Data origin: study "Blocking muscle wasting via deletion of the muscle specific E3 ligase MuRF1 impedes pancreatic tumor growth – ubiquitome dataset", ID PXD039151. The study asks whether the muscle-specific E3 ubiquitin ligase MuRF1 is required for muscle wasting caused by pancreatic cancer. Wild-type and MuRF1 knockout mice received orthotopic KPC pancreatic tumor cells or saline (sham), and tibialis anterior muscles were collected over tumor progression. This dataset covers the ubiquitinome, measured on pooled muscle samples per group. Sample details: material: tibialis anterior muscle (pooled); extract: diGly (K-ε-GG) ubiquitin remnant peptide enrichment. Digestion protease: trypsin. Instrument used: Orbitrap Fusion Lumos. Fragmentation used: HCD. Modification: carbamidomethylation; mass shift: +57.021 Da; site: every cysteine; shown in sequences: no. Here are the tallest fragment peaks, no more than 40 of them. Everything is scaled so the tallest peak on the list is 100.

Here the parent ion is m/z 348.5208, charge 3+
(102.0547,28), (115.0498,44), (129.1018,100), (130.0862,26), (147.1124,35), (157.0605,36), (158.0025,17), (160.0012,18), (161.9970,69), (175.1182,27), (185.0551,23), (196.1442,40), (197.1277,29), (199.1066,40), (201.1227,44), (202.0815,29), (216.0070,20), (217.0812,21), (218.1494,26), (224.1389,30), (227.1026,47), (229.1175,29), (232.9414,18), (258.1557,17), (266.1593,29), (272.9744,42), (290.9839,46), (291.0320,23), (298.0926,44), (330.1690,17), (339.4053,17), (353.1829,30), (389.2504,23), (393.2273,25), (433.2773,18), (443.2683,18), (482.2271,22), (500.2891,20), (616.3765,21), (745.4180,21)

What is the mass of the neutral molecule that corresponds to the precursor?
1042.541 Da, the result of (m/z minus 1.00728) times 3.

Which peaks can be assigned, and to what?
y1+ = 147.1124, y2+ = 389.2504, y4+ = 616.3765, y5+ = 745.4180, b2+ = 202.0815, y1-H2O+ = 129.1018, y1-NH3+ = 130.0862, b2-NH3+ = 185.0551, imm E = 102.0547

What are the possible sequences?
SNPEVQK[+114.0429]K [very high, 99%]

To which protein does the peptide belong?
Kelch-like protein 41 (Klhl41, A2AUC9), residues 244 to 251.

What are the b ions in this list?
b2.